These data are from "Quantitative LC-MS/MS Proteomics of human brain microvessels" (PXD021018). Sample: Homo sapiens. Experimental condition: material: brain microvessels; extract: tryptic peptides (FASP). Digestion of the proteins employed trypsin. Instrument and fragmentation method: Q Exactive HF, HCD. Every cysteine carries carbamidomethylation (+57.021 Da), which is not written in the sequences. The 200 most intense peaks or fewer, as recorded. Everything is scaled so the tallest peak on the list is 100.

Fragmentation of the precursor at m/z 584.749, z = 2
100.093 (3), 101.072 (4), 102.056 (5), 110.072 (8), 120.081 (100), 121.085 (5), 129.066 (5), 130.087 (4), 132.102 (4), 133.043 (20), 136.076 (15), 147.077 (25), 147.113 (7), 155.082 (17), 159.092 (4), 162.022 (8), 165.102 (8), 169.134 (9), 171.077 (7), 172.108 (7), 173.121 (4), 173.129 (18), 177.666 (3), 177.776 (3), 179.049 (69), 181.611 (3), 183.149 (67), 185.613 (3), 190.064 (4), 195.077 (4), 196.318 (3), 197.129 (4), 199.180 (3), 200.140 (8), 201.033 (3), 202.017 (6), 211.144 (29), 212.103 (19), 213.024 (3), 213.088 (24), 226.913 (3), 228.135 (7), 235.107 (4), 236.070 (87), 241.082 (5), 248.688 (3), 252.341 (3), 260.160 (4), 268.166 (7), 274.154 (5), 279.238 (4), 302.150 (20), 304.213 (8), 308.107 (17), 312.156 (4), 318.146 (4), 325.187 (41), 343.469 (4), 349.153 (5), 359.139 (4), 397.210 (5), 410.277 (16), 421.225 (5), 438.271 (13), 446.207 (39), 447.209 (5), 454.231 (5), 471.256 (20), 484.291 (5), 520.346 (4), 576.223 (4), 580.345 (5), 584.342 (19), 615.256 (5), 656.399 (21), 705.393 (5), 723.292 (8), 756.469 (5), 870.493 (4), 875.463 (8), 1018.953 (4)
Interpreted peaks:
imm. F 120.08
y2 236.07
y1 179.05
y4 446.21
internal PGF 302.15
imm. C(cam) 133.04
b2 308.11
b6 723.29
internal PIG 268.17
y4 isotope 447.21
y3 349.15
imm. F isotope 121.09
b5 576.22
Best hit: FCNPGFPIGC
Confidence: 99%
Modifications: only the fixed ones
Calculated monoisotopic mass: 1167.4841 Da
Share of listed intensity explained: 39%
Bonds covered: 6 of 9
Protein: Transmembrane 9 superfamily member 2 (TM9SF2, Q99805)
Taxon: Homo sapiens
Cleavage: one end was not made by the enzyme
Residues whose order the peaks leave open: F1-C2, N3-G5